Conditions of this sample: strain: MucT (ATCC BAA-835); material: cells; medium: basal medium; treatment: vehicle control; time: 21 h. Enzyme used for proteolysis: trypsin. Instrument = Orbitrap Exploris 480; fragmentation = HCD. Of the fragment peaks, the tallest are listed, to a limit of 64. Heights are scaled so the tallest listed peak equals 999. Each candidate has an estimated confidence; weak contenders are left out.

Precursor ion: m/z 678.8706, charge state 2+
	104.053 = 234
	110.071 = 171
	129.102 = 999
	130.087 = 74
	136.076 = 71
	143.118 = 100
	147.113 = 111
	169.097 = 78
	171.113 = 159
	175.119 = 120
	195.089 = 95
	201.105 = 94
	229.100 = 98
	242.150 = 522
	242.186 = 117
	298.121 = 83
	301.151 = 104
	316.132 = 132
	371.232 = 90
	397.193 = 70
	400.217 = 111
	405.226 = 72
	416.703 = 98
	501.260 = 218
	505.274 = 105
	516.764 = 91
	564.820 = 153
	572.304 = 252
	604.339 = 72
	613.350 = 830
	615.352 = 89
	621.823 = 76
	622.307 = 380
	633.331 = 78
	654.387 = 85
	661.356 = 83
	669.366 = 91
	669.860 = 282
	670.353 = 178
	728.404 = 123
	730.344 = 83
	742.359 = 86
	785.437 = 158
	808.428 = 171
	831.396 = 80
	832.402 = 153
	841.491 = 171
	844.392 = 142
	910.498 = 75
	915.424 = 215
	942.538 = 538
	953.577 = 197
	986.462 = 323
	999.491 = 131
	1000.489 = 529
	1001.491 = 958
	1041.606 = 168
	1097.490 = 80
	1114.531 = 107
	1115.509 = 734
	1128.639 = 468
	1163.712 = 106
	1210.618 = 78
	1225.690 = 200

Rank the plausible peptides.
MPSVTLRPPSSGK
How sure: near certain
Alternative assignments: none

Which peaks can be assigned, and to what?
imm. M 104.05 | y1-H2O+ 129.10 | y1-NH3+ 130.09 | y1+ 147.11 | a2+ 201.11 | b2+ 229.10 | b3-H2O+ 298.12 | b3+ 316.13 | b4-H2O+ 397.19 | y11++ 564.82 | y6+ 572.30 | y12-H2O++ 604.34 | y12++ 613.35 | parent-H2O++ 669.86 | parent-NH3++ 670.35 | y7+ 728.40 | b7+ 785.44 | y8+ 841.49 | y9+ 942.54 | y10+ 1041.61 | y11+ 1128.64 | b12+ 1210.62 | y12+ 1225.69